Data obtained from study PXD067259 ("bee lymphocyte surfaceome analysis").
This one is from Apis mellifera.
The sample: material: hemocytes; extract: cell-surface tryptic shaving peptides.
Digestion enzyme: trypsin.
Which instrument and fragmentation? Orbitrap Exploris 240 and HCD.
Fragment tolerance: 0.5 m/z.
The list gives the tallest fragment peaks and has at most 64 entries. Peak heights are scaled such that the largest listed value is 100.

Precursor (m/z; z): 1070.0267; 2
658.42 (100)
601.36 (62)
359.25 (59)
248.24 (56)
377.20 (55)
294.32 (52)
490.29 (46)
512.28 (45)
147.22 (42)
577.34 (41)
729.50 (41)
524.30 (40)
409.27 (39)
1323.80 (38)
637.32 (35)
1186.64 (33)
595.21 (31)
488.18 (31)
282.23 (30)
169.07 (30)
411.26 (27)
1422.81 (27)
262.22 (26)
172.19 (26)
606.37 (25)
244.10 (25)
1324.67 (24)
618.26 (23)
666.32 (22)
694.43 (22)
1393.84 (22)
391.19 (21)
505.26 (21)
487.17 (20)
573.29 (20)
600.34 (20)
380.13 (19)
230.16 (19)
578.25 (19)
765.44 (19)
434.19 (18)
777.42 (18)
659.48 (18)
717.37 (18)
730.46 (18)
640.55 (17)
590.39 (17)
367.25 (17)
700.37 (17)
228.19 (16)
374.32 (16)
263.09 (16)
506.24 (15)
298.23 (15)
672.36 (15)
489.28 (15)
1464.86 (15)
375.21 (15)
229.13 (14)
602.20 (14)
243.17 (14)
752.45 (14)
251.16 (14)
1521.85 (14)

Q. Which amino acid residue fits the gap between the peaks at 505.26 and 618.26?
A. The separation is 113.00, consistent with leucine or isoleucine (L/I) at residue mass 113.08.

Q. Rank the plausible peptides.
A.
#1 QDFNLVVHGGNNDAPAIETK [99%]

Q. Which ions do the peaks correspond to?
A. 658.42 y6 | 601.36 b5-NH3 | 359.25 y3-H2O | 248.24 y2 | 377.20 y3 | 490.29 y4 | 147.22 y1 | 729.50 y7 | 1323.80 y13 | 1186.64 y12 | 488.18 b4-NH3 | 1422.81 y14 | 244.10 b2 | 1324.67 y13 isotope | 618.26 b5 | 391.19 b3 | 505.26 b4 | 487.17 b4-H2O | 600.34 b5-H2O | 230.16 y2-H2O | 659.48 y6 isotope | 717.37 b6 | 730.46 y7 isotope | 590.39 a5 | 700.37 b6-NH3 | 374.32 b3-NH3 | 602.20 b5-NH3 isotope | 752.45 y15-H2O^2 | 1521.85 y15

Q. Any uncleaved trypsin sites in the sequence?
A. No missed sites.

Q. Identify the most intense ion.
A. The ion y6 gives the peak at m/z 658.42; it corresponds to the last 6 residues (PAIETK), charge 1+.

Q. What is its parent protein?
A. Basement membrane-specific heparan sulfate proteoglycan core protein isoform X32 (LOC409722, A0A7M7MMJ1), residues 3272 to 3291.